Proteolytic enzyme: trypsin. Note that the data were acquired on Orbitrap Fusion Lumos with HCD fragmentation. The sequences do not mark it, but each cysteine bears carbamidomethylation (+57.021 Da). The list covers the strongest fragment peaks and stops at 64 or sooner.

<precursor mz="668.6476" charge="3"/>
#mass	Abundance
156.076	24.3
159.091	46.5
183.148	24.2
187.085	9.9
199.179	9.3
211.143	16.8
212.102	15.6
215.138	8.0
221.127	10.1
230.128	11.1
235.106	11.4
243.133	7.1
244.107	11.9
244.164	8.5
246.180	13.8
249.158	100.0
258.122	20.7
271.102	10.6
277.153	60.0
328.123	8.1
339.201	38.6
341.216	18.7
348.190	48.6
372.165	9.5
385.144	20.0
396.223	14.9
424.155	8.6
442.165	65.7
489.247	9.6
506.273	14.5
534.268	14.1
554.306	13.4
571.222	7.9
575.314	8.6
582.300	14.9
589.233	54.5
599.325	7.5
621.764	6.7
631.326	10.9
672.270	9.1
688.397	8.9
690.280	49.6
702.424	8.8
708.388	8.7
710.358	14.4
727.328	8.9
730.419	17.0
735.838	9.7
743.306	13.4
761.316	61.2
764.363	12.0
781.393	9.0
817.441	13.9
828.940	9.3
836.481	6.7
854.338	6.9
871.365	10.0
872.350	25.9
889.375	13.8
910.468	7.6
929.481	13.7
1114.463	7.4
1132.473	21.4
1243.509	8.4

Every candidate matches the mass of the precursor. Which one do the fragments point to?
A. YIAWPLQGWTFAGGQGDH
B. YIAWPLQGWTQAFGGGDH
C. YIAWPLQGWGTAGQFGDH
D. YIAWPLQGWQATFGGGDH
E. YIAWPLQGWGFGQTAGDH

D

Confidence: near certain, 99%
Peak assignments: 156.076 (y1); 159.091 (immonium W); 183.148 (int(PL-CO)); 211.143 (int(PL)); 230.128 (int(AW-CO)); 244.107 (int(GW)); 249.158 (a2); 258.122 (int(AW)); 271.102 (y2); 277.153 (b2); 328.123 (y3); 339.201 (int(PLQ)); 348.190 (b3); 372.165 (int(QGW)); 385.144 (y4); 396.223 (int(PLQG)); 424.155 (y5-H2O); 442.165 (y5); 506.273 (a4); 534.268 (b4); 571.222 (y6-H2O); 582.300 (int(PLQGW)); 589.233 (y6); 621.764 (y12-H2O 2+); 631.326 (b5); 672.270 (y7-H2O); 690.280 (y7); 710.358 (int(PLQGWQ)); 727.328 (y14-NH3 2+); 735.838 (y14 2+); 743.306 (y8-H2O); 761.316 (y8); 871.365 (y9-H2O); 872.350 (y9-NH3); 889.375 (y9); 929.481 (b8); 1114.463 (y11-H2O); 1132.473 (y11); 1243.509 (y12-NH3)